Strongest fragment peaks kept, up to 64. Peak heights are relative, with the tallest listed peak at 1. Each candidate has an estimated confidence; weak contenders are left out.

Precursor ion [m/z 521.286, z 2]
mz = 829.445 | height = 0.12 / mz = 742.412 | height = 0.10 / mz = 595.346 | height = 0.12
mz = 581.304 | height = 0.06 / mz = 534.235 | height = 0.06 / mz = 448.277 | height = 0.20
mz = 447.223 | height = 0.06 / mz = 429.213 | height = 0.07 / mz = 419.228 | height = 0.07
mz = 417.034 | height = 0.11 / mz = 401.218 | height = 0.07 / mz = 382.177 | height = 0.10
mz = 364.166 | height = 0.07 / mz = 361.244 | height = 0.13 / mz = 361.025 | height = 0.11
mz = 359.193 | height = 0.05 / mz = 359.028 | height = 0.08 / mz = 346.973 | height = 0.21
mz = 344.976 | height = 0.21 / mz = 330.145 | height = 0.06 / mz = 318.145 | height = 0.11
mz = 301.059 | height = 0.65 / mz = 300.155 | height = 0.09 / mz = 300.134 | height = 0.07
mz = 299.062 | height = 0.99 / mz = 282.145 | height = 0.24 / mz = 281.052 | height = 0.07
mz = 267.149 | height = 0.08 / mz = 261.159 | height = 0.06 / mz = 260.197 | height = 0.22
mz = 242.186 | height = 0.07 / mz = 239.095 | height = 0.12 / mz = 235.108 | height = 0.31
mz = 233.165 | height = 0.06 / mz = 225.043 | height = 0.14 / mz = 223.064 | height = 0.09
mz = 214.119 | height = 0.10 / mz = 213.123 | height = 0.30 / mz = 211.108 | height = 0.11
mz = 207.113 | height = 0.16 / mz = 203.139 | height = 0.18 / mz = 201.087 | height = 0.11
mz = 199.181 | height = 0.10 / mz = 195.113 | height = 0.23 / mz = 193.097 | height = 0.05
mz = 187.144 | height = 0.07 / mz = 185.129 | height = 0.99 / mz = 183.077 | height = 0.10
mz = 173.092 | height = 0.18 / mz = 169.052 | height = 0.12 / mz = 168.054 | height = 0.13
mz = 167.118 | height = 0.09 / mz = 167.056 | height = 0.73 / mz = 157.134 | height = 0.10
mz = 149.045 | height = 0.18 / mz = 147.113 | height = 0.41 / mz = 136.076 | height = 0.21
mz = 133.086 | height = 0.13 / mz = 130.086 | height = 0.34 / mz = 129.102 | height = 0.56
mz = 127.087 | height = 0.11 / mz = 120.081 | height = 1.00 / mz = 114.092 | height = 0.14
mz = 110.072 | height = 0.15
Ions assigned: 120.08 (Imm-F) | 129.10 (y1-H2O) | 130.09 (y1-NH3) | 147.11 (y1) | 185.13 (a2) | 195.11 (b2-H2O) | 213.12 (b2) | 242.19 (y2-H2O) | 260.20 (y2) | 282.15 (b3-H2O) | 300.16 (b3) | 361.24 (y3) | 364.17 (SFF-H2O internal) | 382.18 (SFF internal) | 419.23 (a4) | 429.21 (b4-H2O) | 447.22 (b4) | 448.28 (y4) | 595.35 (y5) | 742.41 (y6) | 829.45 (y7)
Top hit: [Delta:H(2)C(2)]-VSSFFSTLK
Assignment confidence: 90%
Also possible: none
PTMs: an acetaldehyde adduct on the N-terminus
Calculated mass: 1040.5542 Da
Explained intensity: 44%
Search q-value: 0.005
Precursor neutral mass: 1040.557 Da
Order not shown by the fragments: V1-S2

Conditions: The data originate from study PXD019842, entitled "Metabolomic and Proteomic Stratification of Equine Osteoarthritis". Species sampled: Equus caballus. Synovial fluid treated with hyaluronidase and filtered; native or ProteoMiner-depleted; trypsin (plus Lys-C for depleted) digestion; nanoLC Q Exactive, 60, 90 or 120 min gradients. Recorded for this sample: material: synovial fluid; extract: ProteoMiner depleted. Peptides were generated by digestion with trypsin. The peptides were measured on Q Exactive.